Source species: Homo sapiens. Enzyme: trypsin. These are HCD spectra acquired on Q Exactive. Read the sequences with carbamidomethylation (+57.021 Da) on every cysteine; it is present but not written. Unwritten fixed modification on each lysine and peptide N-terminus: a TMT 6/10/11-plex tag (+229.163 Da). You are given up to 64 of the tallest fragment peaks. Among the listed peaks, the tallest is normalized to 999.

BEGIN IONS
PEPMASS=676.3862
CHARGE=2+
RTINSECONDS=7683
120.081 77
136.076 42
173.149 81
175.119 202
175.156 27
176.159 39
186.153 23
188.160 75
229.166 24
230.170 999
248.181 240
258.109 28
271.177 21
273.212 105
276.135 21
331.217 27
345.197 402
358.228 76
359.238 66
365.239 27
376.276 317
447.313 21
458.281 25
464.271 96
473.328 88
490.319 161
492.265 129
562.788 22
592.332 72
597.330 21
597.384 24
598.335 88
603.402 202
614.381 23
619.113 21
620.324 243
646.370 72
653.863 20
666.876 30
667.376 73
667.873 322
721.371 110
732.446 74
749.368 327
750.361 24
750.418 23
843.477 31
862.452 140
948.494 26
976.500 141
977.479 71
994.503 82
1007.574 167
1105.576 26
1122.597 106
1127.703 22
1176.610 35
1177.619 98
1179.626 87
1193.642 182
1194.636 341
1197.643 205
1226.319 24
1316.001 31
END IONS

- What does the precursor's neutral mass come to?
  1350.758 Da, i.e. (m/z − 1.00728) × 2.

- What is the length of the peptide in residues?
  Residues: 7.

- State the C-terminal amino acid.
  K, that is, lysine.

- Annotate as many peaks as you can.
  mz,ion
230.170,intact tag
345.197,b1
749.368,b4
667.873,prec-NH3^2+
376.276,y1
620.324,b3
603.402,y3
1007.574,y6
490.319,y2
976.500,b6
862.452,b5
492.265,b2
721.371,a4
464.271,a2
120.081,imm(F)
732.446,y4
667.376,prec-H2O^2+
592.332,a3
843.477,y5-NH3
258.109,int QE
948.494,a6
276.135,int FQ

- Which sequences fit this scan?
  DFQELNK - near certain

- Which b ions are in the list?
  b1, b2, b3, b4, b5 and b6.

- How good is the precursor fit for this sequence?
  Referenced to the computed m/z of 676.3847, the error is +2.2 ppm.

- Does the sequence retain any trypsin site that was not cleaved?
  No site was missed.